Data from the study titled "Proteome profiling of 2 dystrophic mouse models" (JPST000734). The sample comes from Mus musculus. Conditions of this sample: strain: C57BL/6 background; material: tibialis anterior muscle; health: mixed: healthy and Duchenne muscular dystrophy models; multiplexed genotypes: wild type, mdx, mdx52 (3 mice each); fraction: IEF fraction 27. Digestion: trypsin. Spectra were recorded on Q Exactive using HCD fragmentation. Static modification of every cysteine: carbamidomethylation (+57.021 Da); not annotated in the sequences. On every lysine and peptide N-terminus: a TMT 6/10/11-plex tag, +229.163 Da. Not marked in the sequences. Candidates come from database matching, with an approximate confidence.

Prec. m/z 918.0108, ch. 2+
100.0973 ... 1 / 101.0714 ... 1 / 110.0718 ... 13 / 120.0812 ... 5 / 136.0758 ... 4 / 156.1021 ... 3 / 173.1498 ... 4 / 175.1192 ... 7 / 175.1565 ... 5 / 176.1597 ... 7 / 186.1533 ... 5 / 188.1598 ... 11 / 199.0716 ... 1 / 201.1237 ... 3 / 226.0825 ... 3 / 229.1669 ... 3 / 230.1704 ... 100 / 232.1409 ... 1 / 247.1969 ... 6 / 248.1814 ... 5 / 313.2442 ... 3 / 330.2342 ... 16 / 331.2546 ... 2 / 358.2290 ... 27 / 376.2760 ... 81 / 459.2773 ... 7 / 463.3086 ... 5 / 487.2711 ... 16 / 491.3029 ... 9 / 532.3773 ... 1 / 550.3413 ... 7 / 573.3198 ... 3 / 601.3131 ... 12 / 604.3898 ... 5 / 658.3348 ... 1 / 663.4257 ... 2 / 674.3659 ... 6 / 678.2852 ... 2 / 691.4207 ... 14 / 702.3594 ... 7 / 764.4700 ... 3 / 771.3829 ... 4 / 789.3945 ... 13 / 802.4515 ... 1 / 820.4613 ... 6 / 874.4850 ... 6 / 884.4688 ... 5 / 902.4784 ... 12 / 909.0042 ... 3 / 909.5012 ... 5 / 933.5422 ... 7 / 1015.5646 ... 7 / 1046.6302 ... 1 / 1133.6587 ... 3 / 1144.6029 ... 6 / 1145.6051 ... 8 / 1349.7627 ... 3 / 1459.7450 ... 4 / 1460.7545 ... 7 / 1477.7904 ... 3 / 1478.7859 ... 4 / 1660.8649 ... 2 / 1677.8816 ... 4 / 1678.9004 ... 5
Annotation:
- cleaved tag, 230.1704
- y1, 376.2760
- b1, 358.2290
- b2, 487.2711
- a1, 330.2342
- y4, 691.4207
- b5, 789.3945
- b6, 902.4784
- b3, 601.3131
- y2, 491.3029
- b8 iso1, 1145.6051
- b4, 702.3594
- y6, 933.5422
- b7, 1015.5646
- a2, 459.2773
- y11-NH3, 1460.7545
- y5, 820.4613
- b8, 1144.6029
- a6, 874.4850
- a4, 674.3659
- parent-NH3 2+, 909.5012
- y3, 604.3898
- b6-H2O, 884.4688
- b5-H2O, 771.3829
- b11, 1459.7450
- y11 iso1, 1478.7859
- internal-SL, 201.1237
- parent-H2O 2+, 909.0042
- a3, 573.3198
- y8, 1133.6587
- y11, 1477.7904
- y5-H2O, 802.4515
- y7, 1046.6302
- Q immonium, 101.0714
Peptide: QENTSLLESLDK (prob. 99%)
Modified residues: only the fixed ones
Formula: C73[13C]8H137N17[15N]2O28
Error: -1.0 ppm
Bond coverage: 11 of 11
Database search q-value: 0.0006
From protein: Pericentrin (Pcnt, P48725)
Residues: 2259-2270